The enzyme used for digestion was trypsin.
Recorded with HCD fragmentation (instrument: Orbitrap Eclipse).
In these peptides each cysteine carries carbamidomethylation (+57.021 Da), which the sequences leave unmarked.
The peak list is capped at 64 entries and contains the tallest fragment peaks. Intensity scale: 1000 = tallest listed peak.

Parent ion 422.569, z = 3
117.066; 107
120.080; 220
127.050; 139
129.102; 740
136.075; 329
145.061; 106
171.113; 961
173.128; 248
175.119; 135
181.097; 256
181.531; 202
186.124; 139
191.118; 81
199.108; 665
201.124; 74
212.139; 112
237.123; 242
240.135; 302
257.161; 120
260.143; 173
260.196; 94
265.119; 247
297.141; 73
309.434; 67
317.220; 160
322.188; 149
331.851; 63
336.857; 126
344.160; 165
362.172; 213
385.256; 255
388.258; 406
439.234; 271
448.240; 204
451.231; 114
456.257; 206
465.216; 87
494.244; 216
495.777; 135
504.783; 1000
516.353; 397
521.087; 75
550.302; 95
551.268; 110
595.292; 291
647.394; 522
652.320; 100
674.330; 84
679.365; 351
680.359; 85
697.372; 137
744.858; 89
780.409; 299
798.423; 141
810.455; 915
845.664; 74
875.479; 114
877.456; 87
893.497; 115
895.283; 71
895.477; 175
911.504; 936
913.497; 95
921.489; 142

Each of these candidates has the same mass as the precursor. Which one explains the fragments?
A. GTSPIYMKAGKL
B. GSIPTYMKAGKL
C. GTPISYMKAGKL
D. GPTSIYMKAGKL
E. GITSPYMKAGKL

B: GSIPTYMKAGKL. Matched b and y ions stand at 6 for A, 10 for B, 6 for C, 6 for D and 7 for E.

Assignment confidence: 99%
Labelled peaks: 504.783 [y9++] | 911.504 [y8] | 810.455 [y7] | 647.394 [y6] | 388.258 [y4] | 516.353 [y5] | 136.075 [imm Y] | 240.135 [b3-H2O] | 385.256 [int(KAGK)] | 494.244 [int(YMKA)] | 362.172 [int(PTY)] | 456.257 [y8++] | 344.160 [int(PTY-H2O)] | 317.220 [y3] | 127.050 [b2-H2O] | 495.777 [y9-H2O++] | 336.857 [y9+++] | 257.161 [int(KAG)] | 893.497 [y8-H2O] | 117.066 [a2] | 145.061 [b2] | 260.196 [y2]